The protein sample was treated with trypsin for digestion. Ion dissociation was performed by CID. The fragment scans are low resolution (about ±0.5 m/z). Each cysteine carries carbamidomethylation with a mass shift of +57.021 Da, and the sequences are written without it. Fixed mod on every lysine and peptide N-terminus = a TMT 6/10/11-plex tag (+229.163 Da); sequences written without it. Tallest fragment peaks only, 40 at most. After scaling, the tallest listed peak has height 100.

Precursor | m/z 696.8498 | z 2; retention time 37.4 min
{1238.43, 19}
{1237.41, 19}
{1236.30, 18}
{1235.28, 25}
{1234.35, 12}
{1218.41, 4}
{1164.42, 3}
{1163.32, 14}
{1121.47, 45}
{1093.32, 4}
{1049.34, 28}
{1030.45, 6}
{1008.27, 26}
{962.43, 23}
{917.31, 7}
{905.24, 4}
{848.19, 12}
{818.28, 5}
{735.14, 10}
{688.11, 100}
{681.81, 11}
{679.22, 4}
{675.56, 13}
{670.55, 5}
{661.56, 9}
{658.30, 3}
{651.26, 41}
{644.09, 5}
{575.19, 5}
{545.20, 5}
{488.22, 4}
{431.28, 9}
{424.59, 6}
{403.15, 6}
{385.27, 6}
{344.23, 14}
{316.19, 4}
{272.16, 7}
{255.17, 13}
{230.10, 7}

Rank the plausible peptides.
1. NSGSCLCLPR (confident)

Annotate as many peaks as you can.
y2-17 at 255.17, y2 at 272.16, a1 at 316.19, b1 at 344.23, y3 at 385.27, a2 at 403.15, b2 at 431.28, b3 at 488.22, y4 at 545.20, b4 at 575.19, y5 at 658.30, precursor-18^2 at 688.11, b5 at 735.14, y6 at 818.28, b6 at 848.19, y7 at 905.24, y8 at 962.43, b7 at 1008.27, y9 at 1049.34, b8 at 1121.47, b9 at 1218.41

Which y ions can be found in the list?
y2, y3, y4, y5, y6, y7, y8 and y9.

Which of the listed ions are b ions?
b1, b2, b3, b4, b5, b6, b7, b8 and b9.

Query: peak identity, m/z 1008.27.
m/z 1008.27 is identified as b7, representing the first 7 residues (NSGSCLC), charge 1+.